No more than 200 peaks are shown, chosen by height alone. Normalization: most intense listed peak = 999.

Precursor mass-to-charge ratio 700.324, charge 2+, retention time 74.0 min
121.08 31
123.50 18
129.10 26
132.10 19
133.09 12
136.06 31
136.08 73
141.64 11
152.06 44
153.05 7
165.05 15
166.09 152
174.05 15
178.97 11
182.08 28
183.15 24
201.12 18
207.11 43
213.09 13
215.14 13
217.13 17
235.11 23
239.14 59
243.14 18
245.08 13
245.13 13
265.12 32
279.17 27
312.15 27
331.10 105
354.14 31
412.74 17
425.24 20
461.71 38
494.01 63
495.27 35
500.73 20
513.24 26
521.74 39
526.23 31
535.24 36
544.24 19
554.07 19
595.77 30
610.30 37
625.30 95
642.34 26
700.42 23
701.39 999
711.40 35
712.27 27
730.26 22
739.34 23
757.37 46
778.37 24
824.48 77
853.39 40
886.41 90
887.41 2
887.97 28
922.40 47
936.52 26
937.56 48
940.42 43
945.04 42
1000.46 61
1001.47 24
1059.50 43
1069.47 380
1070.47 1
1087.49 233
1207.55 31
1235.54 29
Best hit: FPLHFDENSFF (confident, 99%)
Formula: C69H86N14O18 | Theoretical neutral mass: 1398.6245 Da | Intensity explained: 31% | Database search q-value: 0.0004 | Source protein: ERO1-like protein alpha (ERO1A, Q96HE7) | Residues: 354-364 | Taxon: Homo sapiens | Neutral mass: 1398.633 Da | Residues whose order the peaks leave open: F1-P2, L3-H4
Peak identities: y1 (166.09); a2 (217.13); b2 (245.13); b4 (495.27); b8 2+ (500.73); b9-H2O 2+ (535.24); b9 2+ (544.24); int(PLHFD) (610.30); b5 (642.34); int(PLHFDE) (739.34); b6 (757.37); b7 (886.41); b7 iso1 (887.41); b8 (1000.46); b9-H2O (1069.47); b9-H2O iso1 (1070.47); b9 (1087.49); y10-NH3 (1235.54)

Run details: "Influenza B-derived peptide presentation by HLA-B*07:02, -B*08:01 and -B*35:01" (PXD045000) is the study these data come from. The biological material was derived from Homo sapiens. Recorded for this sample: strain: C1R.B*35:01; material: B-lymphoblastoid cells; genotype: transfected with HLA-B*35:01; treatment: uninfected; extract: HLA class I peptides immunopurified with W6/32 antibody; fraction: pool 4. A protease was not used on the sample before the peptides were measured. Acquired on Q Exactive.